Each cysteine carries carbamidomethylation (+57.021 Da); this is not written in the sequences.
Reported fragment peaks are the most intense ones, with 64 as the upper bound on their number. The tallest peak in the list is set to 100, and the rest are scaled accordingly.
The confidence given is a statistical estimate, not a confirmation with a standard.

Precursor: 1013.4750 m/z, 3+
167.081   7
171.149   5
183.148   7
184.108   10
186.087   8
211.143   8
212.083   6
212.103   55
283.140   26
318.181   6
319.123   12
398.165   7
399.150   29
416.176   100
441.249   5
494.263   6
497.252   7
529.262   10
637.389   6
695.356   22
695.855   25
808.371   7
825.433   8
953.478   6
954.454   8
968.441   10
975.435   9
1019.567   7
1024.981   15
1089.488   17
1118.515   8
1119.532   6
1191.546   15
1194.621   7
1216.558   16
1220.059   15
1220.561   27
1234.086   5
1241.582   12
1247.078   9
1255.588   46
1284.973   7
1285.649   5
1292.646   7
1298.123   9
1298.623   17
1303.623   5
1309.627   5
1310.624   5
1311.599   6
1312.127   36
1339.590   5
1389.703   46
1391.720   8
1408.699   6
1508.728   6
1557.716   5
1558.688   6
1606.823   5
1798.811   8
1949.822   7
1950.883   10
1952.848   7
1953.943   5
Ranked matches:
#1 GAGWAVEHGFGFPEDLQHIEGFGALPNAD, 0.90
Modified residues: none; Intensity explained: 61%; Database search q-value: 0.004; Source protein: tRNA-splicing ligase RtcB (rtcB, O66450); Peptide ends: one end was not made by the enzyme; Order not fixed by the main ion series: G1-G3, W4-A5, V6-H8, G9-F12, P13-Q17, G21-F22, N27-D29
Peak identities: {"y4": 416.176, "int(PN)": 212.103, "b24^2+": 1255.588, "b25^2+": 1312.127, "y4-17": 399.150, "b23^2+ isotope": 1220.561, "int(PNA)": 283.140, "y24^2+": 1298.623, "b20^2+": 1089.488, "b12": 1216.558, "b19^2+": 1024.981, "b23^2+": 1220.059, "b22^2+": 1191.546, "y3": 319.123, "y5": 529.262, "int(PN-28)": 184.108, "b18^2+": 968.441, "b24-17^2+": 1247.078, "int(LP)": 211.143, "b17": 1798.811, "b3": 186.087, "y4-18": 398.165, "b8": 808.371, "int(LP-28)": 183.148, "b25-17^2+": 1303.623}

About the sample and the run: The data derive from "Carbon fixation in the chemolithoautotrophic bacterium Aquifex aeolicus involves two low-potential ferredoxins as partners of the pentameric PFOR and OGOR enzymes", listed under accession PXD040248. Biological source: Aquifex aeolicus. Cells lysed, total soluble and membrane proteins solubilised in 5% SDS, trypsin digested on S-Trap micro columns; nano-LC C18 (EASY-spray) on Q Exactive Plus, top-10 data-dependent acquisition, Proteome Discoverer/Sequest search. Sample conditions: strain: VF5; material: cells; medium: SME mineral medium with H2/CO2 and thiosulfate; time: late exponential phase; extract: soluble fraction. The digesting enzyme was trypsin. How were the ions fragmented? By HCD.